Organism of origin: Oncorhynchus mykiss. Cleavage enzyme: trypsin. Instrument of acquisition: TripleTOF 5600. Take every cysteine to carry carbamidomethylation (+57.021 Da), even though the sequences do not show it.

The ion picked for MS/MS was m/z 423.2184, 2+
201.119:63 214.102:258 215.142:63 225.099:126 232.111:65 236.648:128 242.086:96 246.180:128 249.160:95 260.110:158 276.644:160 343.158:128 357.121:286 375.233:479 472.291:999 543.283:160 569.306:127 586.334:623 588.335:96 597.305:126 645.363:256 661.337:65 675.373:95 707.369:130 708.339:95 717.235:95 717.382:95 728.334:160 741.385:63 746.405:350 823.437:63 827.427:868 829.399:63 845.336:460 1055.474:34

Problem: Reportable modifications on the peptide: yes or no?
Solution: No modification to report.

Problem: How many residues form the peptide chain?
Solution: Residue count: 7.

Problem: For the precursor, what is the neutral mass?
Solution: 844.422 Da; that is (m/z − 1.00728) times 2.

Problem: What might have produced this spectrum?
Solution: QMNPSIR
Conf.: good

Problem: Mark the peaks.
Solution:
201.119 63 n/a
214.102 258 n/a
215.142 63 n/a
225.099 126 n/a
232.111 65 a2
236.648 128 y4(2+)
242.086 96 n/a
246.180 128 n/a
249.160 95 n/a
260.110 158 b2
276.644 160 n/a
343.158 128 n/a
357.121 286 b3-NH3
375.233 479 y3
472.291 999 y4
543.283 160 n/a
569.306 127 y5-NH3
586.334 623 y5
588.335 96 n/a
597.305 126 n/a
645.363 256 n/a
661.337 65 n/a
675.373 95 n/a
707.369 130 n/a
708.339 95 n/a
717.235 95 n/a
717.382 95 y6
728.334 160 n/a
741.385 63 n/a
746.405 350 n/a
823.437 63 n/a
827.427 868 n/a
829.399 63 n/a
845.336 460 n/a
1055.474 34 n/a

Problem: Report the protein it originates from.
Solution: E1 ubiquitin-activating enzyme (A0A8K9X8S8), residues 610 to 616; the same sequence is also encoded elsewhere (other genes: 20).

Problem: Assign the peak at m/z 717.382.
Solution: The signal at m/z 717.382 corresponds to y6, namely the last 6 residues (MNPSIR), charge 1+.